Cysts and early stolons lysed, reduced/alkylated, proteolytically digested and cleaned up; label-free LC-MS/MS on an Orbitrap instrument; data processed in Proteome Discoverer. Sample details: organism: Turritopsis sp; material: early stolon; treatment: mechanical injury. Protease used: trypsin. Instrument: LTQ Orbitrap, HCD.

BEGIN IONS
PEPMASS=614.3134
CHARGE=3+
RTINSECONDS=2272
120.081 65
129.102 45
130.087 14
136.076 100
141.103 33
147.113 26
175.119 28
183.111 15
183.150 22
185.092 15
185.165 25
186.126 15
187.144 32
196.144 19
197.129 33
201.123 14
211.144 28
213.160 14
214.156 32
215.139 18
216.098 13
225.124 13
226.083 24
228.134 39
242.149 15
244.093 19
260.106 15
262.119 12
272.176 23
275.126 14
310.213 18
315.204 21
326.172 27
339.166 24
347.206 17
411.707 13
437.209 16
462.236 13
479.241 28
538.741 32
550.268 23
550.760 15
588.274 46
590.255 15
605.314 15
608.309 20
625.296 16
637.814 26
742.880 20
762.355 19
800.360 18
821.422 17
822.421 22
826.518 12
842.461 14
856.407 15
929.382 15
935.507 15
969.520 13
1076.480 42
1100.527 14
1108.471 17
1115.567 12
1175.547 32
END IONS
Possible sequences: none found
Precursor neutral mass: 1839.918 Da